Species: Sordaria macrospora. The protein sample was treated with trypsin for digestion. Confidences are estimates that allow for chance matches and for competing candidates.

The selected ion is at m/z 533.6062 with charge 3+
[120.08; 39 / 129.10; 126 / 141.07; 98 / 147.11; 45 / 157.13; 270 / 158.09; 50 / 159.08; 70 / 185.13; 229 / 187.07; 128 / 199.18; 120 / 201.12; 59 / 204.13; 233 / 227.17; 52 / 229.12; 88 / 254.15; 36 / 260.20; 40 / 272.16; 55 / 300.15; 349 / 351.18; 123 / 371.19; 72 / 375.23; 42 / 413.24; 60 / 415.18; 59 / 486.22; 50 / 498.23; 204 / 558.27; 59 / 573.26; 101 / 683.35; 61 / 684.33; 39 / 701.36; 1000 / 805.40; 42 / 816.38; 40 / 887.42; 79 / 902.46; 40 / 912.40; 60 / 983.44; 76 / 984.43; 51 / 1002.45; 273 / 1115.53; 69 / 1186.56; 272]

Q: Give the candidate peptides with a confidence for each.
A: ADIIALDADPREDGK - near certain

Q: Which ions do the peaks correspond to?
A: 129.10: y1-H2O; 147.11: y1; 157.13: internal IA-CO; 159.08: a2; 185.13: internal IA; 187.07: b2; 199.18: internal II-CO; 201.12: internal DI-CO; 204.13: y2; 227.17: internal II; 229.12: internal DI; 272.16: a3; 300.15: b3; 351.18: y6²⁺; 371.19: internal ALDA; 413.24: b4; 415.18: internal LDAD; 498.23: internal DPRE; 558.27: y10²⁺; 683.35: y6-H2O; 684.33: y6-NH3; 701.36: y6; 816.38: y7; 887.42: y8; 984.43: y9-H2O; 1002.45: y9; 1115.53: y10; 1186.56: y11

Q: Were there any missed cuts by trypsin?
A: 1 found, after R11.

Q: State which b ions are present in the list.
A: b2, b3 and b4.

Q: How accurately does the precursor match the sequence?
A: m/z calculated: 533.6055. Resulting error: +1.3 ppm.